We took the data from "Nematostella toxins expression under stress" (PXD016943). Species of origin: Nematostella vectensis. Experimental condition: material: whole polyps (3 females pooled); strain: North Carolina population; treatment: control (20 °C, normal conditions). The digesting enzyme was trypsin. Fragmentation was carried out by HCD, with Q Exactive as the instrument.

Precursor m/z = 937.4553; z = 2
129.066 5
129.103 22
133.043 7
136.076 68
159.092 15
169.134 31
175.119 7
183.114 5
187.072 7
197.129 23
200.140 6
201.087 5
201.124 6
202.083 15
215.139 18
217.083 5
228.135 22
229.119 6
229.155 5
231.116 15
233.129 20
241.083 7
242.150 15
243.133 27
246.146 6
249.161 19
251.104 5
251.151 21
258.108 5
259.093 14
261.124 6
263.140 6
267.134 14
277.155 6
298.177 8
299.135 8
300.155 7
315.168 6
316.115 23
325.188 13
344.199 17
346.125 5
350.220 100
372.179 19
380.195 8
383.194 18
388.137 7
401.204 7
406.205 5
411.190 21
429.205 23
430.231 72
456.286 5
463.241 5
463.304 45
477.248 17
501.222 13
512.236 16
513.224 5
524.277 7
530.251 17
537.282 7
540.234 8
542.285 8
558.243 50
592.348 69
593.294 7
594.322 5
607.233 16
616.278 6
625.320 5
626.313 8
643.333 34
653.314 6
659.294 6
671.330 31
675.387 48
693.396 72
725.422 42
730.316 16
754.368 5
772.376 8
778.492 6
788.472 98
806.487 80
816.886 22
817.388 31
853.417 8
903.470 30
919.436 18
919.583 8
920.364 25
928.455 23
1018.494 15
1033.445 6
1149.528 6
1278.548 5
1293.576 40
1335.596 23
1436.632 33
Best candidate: AGLPVTGEMDPDTIAQMK, probability 0.90
Precursor error: -0.0 ppm | Backbone bonds with an ion: 9 of 17 | Protein: Peptidase metallopeptidase domain-containing protein (NEMVEDRAFT_v1g82725, A7RIQ1) | Residues: 28-45 | Organism: Nematostella vectensis | Precursor neutral mass: 1872.896 Da
Peak annotations:
129.066	b2
129.103	y1-H2O
242.150	b3
261.124	y2-NH3
406.205	y3
477.248	y4
659.294	y12-H2O^2
816.886	y15^2
817.388	y15^2+i
903.470	y8
928.455	precursor-H2O^2
1018.494	y9
1149.528	y10
1335.596	y12
1436.632	y13